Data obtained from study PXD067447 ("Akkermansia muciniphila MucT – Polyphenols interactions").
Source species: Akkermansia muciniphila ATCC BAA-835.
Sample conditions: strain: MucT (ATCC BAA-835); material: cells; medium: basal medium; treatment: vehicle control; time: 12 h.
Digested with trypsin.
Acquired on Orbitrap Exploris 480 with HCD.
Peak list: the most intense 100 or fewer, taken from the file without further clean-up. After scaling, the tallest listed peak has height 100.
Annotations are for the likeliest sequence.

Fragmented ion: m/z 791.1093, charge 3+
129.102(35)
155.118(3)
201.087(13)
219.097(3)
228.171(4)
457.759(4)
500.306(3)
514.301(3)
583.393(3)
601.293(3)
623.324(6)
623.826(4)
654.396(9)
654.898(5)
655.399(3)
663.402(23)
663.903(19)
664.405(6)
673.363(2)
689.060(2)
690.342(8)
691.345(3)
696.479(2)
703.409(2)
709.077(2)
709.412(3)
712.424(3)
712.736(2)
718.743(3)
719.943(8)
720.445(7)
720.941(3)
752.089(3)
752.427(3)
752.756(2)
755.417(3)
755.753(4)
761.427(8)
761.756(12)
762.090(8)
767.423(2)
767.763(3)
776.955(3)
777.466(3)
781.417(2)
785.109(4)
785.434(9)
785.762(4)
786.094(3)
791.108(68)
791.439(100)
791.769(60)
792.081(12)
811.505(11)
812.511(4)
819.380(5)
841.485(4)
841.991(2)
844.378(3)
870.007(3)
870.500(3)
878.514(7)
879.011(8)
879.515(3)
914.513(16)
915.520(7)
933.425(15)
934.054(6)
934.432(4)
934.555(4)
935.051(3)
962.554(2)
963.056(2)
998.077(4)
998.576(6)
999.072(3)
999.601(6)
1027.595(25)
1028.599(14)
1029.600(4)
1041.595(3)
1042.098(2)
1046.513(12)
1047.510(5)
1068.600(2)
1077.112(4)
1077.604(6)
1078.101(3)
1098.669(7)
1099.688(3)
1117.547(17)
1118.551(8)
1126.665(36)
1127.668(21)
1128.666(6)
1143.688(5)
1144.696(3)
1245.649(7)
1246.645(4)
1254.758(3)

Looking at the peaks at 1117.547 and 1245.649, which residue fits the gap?
The gap amounts to 128.102; the matching residue is lysine (K) at residue mass 128.095.

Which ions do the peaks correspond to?
y2+ +EA at 219.097, y8+ at 690.342, y9+ +E at 819.380, y10+ +N at 933.425, y11+ +I at 1046.513, y12+ +A at 1117.547, y13+ +K at 1245.649, y13++ at 623.324, y22+++ at 762.090, b5+ at 583.393, b6+ +L at 696.479, b7+ +D at 811.505, b8+ +C at 914.513, b8++ at 457.759, b9+ +I at 1027.595, b9++ at 514.301, b10+ +V at 1126.665, b11+ +K at 1254.758, b12++ +A at 663.402, b13++ +I at 719.943, b15++ +NE at 841.485, b16++ +G at 870.007, b17++ +K at 934.054, b18++ +G at 962.554, b19++ +A at 998.077, b20++ +S at 1041.595, b21++ +A at 1077.112, y2-H2O+ at 201.087, b12-H2O++ at 654.396, b21-NH3++ at 1068.600, a9+ at 999.601, a10+ at 1098.669, precursor-H2O+++ at 785.109, precursor-NH3+++ at 785.434, precursor+++ at 791.108, int(VK) at 228.171, y13++ iso1 at 623.826, b12-H2O++ iso1 at 654.898, b12-H2O++ iso2 at 655.399, b12++ iso1 at 663.903, b12++ iso2 at 664.405, y8+ iso1 at 691.345, b13++ iso1 at 720.445, b13++ iso2 at 720.941, precursor-NH3+++ iso1 at 785.762, precursor-NH3+++ iso2 at 786.094, precursor+++ iso1 at 791.439, precursor+++ iso2 at 791.769, b7+ iso1 at 812.511, b15++ iso1 at 841.991, b8+ iso1 at 915.520, y10+ iso1 at 934.432, b17++ iso1 at 934.555, b17++ iso2 at 935.051, b18++ iso1 at 963.056, b19++ iso1 at 998.576, b19++ iso2 at 999.072, b9+ iso1 at 1028.599, b9+ iso2 at 1029.600, b20++ iso1 at 1042.098, y11+ iso1 at 1047.510, y12+ iso1 at 1118.551, b10+ iso1 at 1127.668, b10+ iso2 at 1128.666, y13+ iso1 at 1246.645

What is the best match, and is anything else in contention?
SIRLILDCIVKAINEGKGASAEA (confidence 0.99)